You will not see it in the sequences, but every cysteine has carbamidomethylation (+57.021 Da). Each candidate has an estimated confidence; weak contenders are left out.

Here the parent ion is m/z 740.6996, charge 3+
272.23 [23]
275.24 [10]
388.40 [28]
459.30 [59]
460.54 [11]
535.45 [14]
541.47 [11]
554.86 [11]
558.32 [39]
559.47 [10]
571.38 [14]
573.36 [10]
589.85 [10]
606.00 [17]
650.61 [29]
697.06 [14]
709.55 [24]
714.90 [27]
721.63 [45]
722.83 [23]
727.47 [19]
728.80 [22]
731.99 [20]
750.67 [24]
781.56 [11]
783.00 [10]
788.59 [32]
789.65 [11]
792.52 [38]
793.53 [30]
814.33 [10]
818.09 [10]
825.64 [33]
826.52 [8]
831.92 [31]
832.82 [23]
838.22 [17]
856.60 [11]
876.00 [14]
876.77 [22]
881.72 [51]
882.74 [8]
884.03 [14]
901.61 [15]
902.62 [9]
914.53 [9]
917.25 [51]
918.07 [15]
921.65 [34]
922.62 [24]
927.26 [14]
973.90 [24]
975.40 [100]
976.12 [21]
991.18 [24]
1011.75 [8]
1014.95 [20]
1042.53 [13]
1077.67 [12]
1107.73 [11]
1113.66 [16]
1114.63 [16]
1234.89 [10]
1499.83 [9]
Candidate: EAAPTTGVEGEAWEAYVALQK
Est. probability: 0.99
PTMs: none; Chemical formula: C99H150N24O34; Monoisotopic mass: 2219.0746 Da; Backbone bonds with an ion: 14 of 20; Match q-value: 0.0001; From protein: Uncharacterized protein (Tb10.389.1710, Q389D7); Protein's organism: Trypanosoma brucei; Measured neutral mass: 2219.077 Da
Peak assignments: 272.23 b3, 275.24 y2, 388.40 y3, 459.30 y4, 541.47 y5-NH3, 558.32 y5, 559.47 y5 13C, 571.38 b6, 589.85 y10++, 650.61 b13++, 714.90 b14++, 721.63 y6, 722.83 y6 13C, 727.47 b8, 750.67 b15++, 792.52 y7, 825.64 y15++, 831.92 b16++, 856.60 b9, 876.00 y16++, 881.72 b17++, 917.25 b18++, 921.65 y8, 922.62 y8 13C, 973.90 b19++, 975.40 y18++, 1042.53 b11, 1107.73 y9, 1113.66 b12, 1499.83 b15

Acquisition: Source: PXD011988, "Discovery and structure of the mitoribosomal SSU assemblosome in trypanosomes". Source organism: Trypanosoma brucei brucei TREU927. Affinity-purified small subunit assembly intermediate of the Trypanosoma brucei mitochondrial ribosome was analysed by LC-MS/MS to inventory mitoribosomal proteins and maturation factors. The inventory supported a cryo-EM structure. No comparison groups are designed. Sample conditions: strain: TREU927; material: affinity-purified mitoribosomal small subunit assembly intermediate. The proteins underwent trypsin digestion. Instrument: LTQ Orbitrap Elite. Fragment tolerance: 0.5 m/z.